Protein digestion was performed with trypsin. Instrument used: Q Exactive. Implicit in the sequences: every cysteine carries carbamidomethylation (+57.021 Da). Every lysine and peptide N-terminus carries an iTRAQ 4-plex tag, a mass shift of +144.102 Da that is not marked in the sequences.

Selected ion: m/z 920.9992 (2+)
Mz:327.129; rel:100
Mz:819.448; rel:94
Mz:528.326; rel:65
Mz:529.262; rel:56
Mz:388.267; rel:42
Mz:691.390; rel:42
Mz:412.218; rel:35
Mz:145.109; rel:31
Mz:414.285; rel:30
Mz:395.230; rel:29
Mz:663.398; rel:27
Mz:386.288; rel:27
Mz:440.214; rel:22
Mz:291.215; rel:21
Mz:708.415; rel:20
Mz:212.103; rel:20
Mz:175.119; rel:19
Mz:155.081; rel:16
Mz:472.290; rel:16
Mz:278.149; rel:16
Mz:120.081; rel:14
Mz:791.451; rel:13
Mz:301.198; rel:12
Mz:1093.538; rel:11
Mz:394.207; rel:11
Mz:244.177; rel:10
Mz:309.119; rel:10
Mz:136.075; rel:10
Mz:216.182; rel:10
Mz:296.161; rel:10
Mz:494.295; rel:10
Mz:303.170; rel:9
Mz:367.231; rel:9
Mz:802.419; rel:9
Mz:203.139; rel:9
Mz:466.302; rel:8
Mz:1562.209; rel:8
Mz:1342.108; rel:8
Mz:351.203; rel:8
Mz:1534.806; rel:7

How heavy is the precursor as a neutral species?
Mass (neutral) 1839.984 Da, computed as (m/z − 1.00728) × 2.

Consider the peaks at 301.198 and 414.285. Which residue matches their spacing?
They sit 113.087 apart, and that matches leucine or isoleucine (L/I) (residue mass 113.084).

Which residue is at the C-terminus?
Alanine (A).

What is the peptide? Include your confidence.
VGINYQPPTVVPGGDLA
P(correct): 99%

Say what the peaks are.
immonium Y 136.075; cleaved tag 145.109; internal PG 155.081; y2 203.139; internal PGG 212.103; a1 216.182; b1 244.177; internal PPT-H2O 278.149; internal PPT 296.161; b2 301.198; internal PGGD 327.129; a3 386.288; internal PPTV 395.230; b3 414.285; internal PGGDL 440.214; internal PPTVV 494.295; b4 528.326; y6 529.262; a5 663.398; b5 691.390; a6 791.451; b6-NH3 802.419; b6 819.448

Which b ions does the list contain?
b1, b2, b3, b4, b5 and b6.

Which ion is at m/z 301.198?
The peak at m/z 301.198 belongs to b2, i.e. the first 2 residues (VG), charge 1+.